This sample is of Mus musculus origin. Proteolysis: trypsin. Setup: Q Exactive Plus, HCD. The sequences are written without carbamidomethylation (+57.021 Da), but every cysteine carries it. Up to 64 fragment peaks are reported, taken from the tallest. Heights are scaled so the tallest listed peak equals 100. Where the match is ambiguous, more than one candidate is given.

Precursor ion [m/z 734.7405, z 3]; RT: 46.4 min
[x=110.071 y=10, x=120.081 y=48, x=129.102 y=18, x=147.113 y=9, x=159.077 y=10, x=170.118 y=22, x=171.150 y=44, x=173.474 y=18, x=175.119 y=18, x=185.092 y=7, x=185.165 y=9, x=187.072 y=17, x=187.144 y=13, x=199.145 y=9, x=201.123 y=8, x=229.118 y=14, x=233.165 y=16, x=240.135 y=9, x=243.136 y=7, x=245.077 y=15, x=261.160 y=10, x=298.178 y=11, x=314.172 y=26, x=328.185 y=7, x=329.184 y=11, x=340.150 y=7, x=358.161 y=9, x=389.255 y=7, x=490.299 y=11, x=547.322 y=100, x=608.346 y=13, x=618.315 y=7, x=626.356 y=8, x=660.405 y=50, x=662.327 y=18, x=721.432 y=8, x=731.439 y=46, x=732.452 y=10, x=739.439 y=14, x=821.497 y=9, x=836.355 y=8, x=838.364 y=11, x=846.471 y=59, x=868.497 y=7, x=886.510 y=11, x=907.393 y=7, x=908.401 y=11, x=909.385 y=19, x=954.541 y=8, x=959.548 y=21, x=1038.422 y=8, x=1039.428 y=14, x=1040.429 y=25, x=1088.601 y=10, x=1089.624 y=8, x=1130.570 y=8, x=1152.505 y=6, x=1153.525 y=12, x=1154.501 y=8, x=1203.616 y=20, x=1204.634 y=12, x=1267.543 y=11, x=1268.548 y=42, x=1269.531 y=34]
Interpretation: EKAPSIIFIDELDAIGTK[hydroxyisobutyryl]R (90%)
Modified residues: hydroxyisobutyrylation on K18
Precursor error: +2.4 ppm
Matched intensity: 56%
Backbone bonds with an ion: 14 of 18
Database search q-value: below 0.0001
Observed mass: 2201.200 Da
Explained peaks:
mz,ion
175.119,y1
389.255,y2
490.299,y3
547.322,y4
660.405,y5
731.439,y6
846.471,y7
959.548,y8
1088.601,y9
1203.616,y10
329.184,b3
626.356,b6
739.439,b7
886.510,b8
240.135,b2-H2O
608.346,b6-H2O
721.432,b7-H2O
868.497,b8-H2O
159.077,int GT
185.092,int PS
187.072,int DA
201.123,int SI
229.118,int ID
233.165,int IF-CO
243.136,int EL
245.077,int DE
261.160,int IF
298.178,int PSI
340.150,int IDE-H2O
358.161,int IDE
120.081,F immonium